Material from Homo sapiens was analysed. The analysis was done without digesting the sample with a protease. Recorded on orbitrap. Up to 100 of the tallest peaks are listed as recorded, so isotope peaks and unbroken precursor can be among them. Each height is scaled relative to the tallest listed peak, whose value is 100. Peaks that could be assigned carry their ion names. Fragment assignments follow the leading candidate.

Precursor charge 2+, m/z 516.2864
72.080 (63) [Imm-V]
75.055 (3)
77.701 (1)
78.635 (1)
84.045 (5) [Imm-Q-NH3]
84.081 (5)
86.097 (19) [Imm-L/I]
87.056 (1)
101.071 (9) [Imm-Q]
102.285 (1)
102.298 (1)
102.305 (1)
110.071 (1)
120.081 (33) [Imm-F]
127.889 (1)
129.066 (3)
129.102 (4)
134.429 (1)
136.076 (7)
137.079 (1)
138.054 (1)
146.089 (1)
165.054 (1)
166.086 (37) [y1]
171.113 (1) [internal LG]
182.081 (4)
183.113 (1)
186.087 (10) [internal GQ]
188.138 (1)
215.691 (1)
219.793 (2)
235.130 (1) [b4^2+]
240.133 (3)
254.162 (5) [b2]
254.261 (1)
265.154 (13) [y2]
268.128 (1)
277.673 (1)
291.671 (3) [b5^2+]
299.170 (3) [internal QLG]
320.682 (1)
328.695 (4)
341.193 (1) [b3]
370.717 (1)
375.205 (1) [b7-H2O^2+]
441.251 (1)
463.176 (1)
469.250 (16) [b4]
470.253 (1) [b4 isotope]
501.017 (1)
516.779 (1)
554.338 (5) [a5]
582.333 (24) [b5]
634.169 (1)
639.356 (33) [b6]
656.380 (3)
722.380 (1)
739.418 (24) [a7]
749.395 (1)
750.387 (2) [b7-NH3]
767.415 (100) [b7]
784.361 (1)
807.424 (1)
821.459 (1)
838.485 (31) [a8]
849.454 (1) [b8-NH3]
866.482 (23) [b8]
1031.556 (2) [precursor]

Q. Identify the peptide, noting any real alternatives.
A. RPSQLGQVF [0.99]

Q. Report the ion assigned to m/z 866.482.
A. Ion b8 is the peak at m/z 866.482: the first 8 residues (RPSQLGQV), charge 1+.

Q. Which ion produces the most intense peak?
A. The annotation at m/z 767.415 is b7, which stands for the first 7 residues (RPSQLGQ), charge 1+.

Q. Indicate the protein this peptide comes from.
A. Selenocysteine insertion sequence-binding protein 2-like (SECISBP2L, Q93073), residues 150 to 158.

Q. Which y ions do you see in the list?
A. y1 and y2.